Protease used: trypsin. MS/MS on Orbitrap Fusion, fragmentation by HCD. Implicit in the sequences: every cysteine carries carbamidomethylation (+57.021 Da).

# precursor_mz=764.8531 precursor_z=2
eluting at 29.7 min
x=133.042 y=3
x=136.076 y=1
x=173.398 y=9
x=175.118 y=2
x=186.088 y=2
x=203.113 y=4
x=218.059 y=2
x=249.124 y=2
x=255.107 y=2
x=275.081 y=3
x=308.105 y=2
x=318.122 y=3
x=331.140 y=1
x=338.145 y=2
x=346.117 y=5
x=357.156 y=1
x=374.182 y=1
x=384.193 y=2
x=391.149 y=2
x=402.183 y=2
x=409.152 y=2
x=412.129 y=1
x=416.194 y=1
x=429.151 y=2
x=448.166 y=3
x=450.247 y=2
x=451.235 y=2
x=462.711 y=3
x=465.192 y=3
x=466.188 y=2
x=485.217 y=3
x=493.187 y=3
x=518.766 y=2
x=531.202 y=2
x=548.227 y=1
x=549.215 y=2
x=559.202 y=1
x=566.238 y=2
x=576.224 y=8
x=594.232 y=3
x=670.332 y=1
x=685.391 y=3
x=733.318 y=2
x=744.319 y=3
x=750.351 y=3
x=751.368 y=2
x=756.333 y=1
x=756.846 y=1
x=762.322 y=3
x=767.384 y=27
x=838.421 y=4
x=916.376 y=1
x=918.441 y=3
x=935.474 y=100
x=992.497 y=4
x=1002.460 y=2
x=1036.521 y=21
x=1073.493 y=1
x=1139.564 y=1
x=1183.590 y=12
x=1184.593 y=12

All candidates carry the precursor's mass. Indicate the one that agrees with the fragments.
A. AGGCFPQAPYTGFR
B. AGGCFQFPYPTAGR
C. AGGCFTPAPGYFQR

C
b and y ions matched in the spectrum: 7 for A, 7 for B and 14 for C.

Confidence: confident
Matched peaks: 935.474 y8 | 767.384 y6 | 1036.521 y9 | 1184.593 y10 isotope | 1183.590 y10 | 576.224 b6-H2O | 346.117 b4 | 838.421 y7 | 594.232 b6 | 133.042 immonium C(cam) | 318.122 a4 | 750.351 y6-NH3 | 744.319 b8-H2O | 762.322 b8 | 275.081 internal GGC | 465.192 a5 | 493.187 b5 | 918.441 y8-NH3 | 566.238 a6 | 218.059 internal GC | 175.118 y1 | 450.247 y3 | 409.152 internal CFT | 249.124 internal FT | 186.088 b3 | 518.766 y9^2 | 308.105 internal CF | 670.332 y5 | 136.076 immonium Y